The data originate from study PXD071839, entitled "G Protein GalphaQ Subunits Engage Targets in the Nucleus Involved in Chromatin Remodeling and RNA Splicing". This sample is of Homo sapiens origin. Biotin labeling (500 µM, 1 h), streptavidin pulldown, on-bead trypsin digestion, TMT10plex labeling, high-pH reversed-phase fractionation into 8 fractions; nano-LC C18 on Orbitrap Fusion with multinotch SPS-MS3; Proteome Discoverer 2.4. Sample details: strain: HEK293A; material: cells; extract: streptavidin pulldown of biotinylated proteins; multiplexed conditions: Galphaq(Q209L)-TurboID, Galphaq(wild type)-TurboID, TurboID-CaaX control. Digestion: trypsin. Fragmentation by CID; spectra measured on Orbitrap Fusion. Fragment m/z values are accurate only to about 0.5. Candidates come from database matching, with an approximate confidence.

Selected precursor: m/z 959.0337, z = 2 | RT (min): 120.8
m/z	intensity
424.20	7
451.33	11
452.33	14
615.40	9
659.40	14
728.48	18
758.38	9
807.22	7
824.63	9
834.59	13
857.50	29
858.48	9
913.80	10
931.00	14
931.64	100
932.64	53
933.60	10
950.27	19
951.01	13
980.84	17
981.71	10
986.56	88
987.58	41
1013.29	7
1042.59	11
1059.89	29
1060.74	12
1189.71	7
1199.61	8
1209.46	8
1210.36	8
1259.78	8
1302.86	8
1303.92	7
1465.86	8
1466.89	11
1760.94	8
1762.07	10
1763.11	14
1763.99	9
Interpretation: [TMTpro]-FYLEEPPGTQK[TMTpro]
Est. probability: 99%
Could also be: none in contention
Molecular formula: C77[13C]14H139N15[15N]4O25 | Calculated monoisotopic mass: 1916.0541 Da | Mass error: -0.6 ppm | Explained intensity: 67% | Bonds covered: 7 of 10 | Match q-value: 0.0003 | Protein: 5'-3' exoribonuclease 1 (XRN1, Q8IZH2) | Residues: 737-747 | Organism: Homo sapiens | Order not fixed by the main ion series: P7-Q10
Explained peaks: 424.20 = a1; 451.33 = y1; 452.33 = b1; 615.40 = b2; 728.48 = b3; 834.59 = y5; 857.50 = b4; 858.48 = b4 iso1; 931.64 = y6; 932.64 = y6 iso1; 950.27 = precursor-H2O++; 986.56 = b5; 987.58 = b5 iso1; 1042.59 = y7-H2O; 1189.71 = y8; 1302.86 = y9; 1303.92 = y9 iso1; 1465.86 = y10; 1466.89 = b10